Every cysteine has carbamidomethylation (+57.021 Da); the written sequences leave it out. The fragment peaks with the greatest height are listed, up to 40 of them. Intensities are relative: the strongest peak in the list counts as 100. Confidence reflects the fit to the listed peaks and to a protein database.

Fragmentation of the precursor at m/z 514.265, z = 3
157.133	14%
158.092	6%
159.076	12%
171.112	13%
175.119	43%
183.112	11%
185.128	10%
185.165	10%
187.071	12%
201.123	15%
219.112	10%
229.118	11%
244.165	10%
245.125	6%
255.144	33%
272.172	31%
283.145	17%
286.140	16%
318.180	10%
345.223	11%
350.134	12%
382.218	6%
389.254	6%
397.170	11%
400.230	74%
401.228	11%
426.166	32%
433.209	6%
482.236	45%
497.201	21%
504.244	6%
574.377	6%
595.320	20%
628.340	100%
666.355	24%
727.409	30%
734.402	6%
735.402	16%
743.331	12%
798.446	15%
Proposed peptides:
- FYDAVFAVLDQPR (near certain)
PTMs: none | Formula: C73H105N17O20 | Matched intensity: 69% | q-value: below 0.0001 | Source protein: Glyoxalase/fosfomycin resistance/dioxygenase domain-containing protein (SPO0922, Q5LUY0) | Position in protein: 18-30 | Observed mass: 1539.773 Da
Marked peaks: 158.092: y1-NH3 | 159.076: internal-DA-CO | 171.112: internal-AV | 175.119: y1 | 187.071: internal-DA | 201.123: internal-LD-CO | 219.112: internal-FA | 229.118: internal-LD | 255.144: y2-NH3 | 272.172: y2 | 283.145: a2 | 286.140: internal-DAV | 318.180: internal-AVF | 350.134: internal-YDA | 382.218: y3-H2O | 400.230: y3 | 426.166: b3 | 433.209: internal-DAVF | 497.201: b4 | 628.340: y5 | 727.409: y6 | 798.446: y7

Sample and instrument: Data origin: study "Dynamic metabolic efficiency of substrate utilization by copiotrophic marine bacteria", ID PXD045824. The study covers Alteromonas macleodii and Ruegeria pomeroyi DSS-3. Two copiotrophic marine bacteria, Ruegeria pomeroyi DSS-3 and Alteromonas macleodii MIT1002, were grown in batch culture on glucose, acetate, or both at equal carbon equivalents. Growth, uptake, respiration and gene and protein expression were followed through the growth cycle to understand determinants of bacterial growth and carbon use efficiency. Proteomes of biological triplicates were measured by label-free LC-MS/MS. Sample conditions: strain: DSS-3; material: cells; medium: acetate. Digestion: trypsin. Which instrument? Orbitrap Fusion.